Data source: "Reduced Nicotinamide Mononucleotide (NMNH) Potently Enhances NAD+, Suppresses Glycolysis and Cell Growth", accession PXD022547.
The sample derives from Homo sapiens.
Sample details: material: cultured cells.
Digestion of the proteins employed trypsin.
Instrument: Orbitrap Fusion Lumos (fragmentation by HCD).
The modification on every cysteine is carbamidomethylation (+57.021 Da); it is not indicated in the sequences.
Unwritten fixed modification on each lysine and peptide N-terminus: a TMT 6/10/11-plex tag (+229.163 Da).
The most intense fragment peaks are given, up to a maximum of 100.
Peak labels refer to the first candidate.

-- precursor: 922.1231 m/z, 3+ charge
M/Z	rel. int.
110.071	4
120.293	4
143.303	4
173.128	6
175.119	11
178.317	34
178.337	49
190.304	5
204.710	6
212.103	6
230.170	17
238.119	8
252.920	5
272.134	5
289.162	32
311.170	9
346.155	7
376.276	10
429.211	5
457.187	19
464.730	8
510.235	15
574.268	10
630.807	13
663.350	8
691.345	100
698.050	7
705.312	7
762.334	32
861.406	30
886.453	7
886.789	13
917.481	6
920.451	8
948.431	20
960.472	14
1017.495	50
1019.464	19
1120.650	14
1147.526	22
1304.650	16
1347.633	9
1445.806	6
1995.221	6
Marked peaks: y1 (175.119), whole tag (230.170), y2-17 (272.134), y2 (289.162), internal PCAQ (457.187), a5 (663.350), b5 (691.345), y6 (705.312), y7 (762.334), y8 (861.406), b7 (948.431), y9 (960.472), y10 (1017.495), b8 (1019.464), b9 (1147.526), y13 (1304.650), b11 (1347.633)
Hits:
#1 SGSTEPCAQLSISSIGVVGTAEDNR (99%)
Mods: only the fixed ones
Matched intensity: 60%
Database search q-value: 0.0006
Observed mass: 2763.347 Da
Termini: one end was not made by the enzyme
Order taken from the database: S1-E5, P6-C7, L10-S11, S13-I15, T20-D23